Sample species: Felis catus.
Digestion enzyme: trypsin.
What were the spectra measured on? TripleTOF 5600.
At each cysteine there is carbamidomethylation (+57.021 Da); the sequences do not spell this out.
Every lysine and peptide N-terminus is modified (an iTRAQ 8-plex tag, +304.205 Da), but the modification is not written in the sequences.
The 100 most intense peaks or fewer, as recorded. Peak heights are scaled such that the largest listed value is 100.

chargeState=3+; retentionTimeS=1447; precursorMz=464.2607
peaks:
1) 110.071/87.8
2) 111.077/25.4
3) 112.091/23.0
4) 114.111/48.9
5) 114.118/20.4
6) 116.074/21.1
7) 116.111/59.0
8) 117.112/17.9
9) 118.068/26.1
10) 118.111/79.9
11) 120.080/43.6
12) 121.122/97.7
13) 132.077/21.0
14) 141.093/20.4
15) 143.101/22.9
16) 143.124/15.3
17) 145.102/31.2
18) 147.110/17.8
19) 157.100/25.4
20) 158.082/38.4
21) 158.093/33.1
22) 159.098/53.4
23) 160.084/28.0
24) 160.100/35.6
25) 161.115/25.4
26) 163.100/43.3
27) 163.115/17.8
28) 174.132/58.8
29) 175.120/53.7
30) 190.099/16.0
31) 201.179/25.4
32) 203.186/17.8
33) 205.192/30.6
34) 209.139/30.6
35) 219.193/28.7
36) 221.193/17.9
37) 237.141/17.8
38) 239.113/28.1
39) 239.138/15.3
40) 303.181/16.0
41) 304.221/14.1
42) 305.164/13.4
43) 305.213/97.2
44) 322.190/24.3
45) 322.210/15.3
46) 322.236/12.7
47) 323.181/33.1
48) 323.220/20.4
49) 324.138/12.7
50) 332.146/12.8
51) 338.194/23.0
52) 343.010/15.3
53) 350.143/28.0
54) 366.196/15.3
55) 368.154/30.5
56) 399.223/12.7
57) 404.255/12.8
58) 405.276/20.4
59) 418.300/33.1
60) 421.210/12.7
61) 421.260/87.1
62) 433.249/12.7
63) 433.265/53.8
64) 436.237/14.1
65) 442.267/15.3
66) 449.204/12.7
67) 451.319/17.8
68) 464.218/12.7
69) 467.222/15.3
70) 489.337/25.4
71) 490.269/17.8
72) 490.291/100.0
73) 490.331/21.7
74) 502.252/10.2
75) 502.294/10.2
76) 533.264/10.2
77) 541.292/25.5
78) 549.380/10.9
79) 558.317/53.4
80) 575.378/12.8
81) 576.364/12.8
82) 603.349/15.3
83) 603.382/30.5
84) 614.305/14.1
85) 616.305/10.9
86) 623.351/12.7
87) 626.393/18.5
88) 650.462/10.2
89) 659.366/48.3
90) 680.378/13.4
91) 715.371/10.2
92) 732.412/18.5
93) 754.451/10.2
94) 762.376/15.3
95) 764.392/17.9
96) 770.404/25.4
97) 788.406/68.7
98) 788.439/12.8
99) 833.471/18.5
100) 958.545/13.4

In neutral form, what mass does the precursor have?
The neutral mass is 1389.760 Da, from (m/z − 1.00728) × 3.

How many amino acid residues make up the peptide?
Residues: 9.

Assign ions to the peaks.
y1 at 175.120 | y2 at 322.190 | y3 at 421.260 | y4 at 558.317 | y5 at 659.366 | y6 at 788.406 | b1 at 433.265 | b2 at 490.291 | b3 at 603.382 | b4 at 732.412 | b5 at 833.471 | y1-NH3 at 158.093 | y2-NH3 at 305.164 | y4-NH3 at 541.292 | y6-H2O at 770.404 | a1 at 405.276 | a3 at 575.378 | imm(H) at 110.071 | intact tag at 305.213 | reporter at 114.111 | reporter at 114.118 | reporter at 116.111 | reporter at 117.112 | reporter at 118.111 | reporter at 121.122

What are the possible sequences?
  QGIETHVFR 0.99

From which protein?
Syntrophin beta 1 (SNTB1, A0ABI7Y0W7), residues 401 to 409.

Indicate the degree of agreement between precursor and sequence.
Computed m/z 464.2630, giving -4.9 ppm error.